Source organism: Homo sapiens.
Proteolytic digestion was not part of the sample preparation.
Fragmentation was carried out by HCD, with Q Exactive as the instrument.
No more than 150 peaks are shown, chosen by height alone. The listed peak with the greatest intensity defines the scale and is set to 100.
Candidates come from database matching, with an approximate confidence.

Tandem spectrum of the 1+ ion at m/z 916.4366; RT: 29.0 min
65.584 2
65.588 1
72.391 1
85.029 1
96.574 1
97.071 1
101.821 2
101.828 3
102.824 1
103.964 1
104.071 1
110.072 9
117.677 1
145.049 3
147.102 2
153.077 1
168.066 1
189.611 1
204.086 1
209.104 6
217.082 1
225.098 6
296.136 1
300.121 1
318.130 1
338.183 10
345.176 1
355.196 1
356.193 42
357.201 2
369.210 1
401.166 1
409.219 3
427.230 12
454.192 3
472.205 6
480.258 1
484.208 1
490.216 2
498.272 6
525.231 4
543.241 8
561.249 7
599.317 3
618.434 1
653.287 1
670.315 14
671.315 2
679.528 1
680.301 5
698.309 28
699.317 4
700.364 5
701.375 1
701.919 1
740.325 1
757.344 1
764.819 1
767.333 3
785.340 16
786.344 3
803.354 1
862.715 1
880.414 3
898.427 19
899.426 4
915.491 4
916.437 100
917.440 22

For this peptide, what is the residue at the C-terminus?
L/I, that is, leucine or isoleucine.

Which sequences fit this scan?
SETTAAHSL - firm

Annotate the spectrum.
356.193 = y3, 427.230 = y4, 498.272 = y5, 599.317 = y6, 700.364 = y7, 217.082 = b2, 318.130 = b3, 490.216 = b5, 561.249 = b6, 698.309 = b7, 785.340 = b8, 338.183 = y3-H2O, 409.219 = y4-H2O, 480.258 = y5-H2O, 401.166 = b4-H2O, 472.205 = b5-H2O, 543.241 = b6-H2O, 680.301 = b7-H2O, 767.333 = b8-H2O, 670.315 = a7, 757.344 = a8, 898.427 = p-H2O, 916.437 = p, 209.104 = int AH, 225.098 = int HS, 296.136 = int AHS, 345.176 = int TTAA, 110.072 = Imm-H, 671.315 = a7 isotope, 699.317 = b7 isotope, 786.344 = b8 isotope, 899.426 = p-H2O isotope, 917.440 = p isotope

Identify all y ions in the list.
y3, y4, y5, y6 and y7.

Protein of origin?
Serine/threonine-protein kinase Nek6 (NEK6, Q9HC98), residues 199 to 207.